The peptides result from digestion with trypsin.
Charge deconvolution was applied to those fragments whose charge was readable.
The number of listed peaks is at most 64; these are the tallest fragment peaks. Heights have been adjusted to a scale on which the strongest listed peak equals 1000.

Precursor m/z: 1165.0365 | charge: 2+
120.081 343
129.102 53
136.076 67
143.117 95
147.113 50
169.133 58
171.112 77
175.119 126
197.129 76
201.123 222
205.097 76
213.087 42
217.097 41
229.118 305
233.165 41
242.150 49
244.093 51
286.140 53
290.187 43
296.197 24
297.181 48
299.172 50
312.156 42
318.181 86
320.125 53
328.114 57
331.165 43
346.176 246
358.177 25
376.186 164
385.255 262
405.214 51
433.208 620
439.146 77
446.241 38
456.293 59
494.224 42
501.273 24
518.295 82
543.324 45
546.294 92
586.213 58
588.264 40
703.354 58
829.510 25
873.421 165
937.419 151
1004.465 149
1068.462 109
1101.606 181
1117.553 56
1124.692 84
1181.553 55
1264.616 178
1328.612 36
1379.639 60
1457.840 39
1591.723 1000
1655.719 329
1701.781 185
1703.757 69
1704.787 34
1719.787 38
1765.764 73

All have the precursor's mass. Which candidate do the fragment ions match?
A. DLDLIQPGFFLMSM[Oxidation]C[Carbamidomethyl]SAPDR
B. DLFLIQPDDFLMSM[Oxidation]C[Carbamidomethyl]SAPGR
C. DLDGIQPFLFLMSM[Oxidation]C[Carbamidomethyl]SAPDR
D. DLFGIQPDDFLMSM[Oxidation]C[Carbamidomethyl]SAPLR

Choose D, DLFGIQPDDFLMSM[Oxidation]C[Carbamidomethyl]SAPLR. A count of matched b and y ions gives 2 for A, 3 for B, 2 for C and 14 for D.

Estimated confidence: confident, 98%
Matched peaks: Imm-F at 120.081, internal GI-28 at 143.117, internal GI at 171.112, y1 at 175.119, a2 at 201.123, internal FG at 205.097, internal PD at 213.087, b2 at 229.118, internal IQ at 242.150, internal GIQ at 299.172, internal LFG at 318.181, internal PDD at 328.114, b3-18 at 358.177, b3 at 376.186, y3 at 385.255, a4 at 405.214, b4 at 433.208, internal FGIQ at 446.241, y4 at 456.293, a5 at 518.295, y5 at 543.324, b5 at 546.294, internal PDDFL at 588.264, y6 at 703.354, y8-64 at 873.421, y8 at 937.419, y9-64 at 1004.465, y9 at 1068.462, y10-64 at 1117.553, y10 at 1181.553, y11-64 at 1264.616, y11 at 1328.612, y12-64 at 1379.639, y14-64 at 1591.723, y14 at 1655.719, y15-64 at 1719.787, y15-18 at 1765.764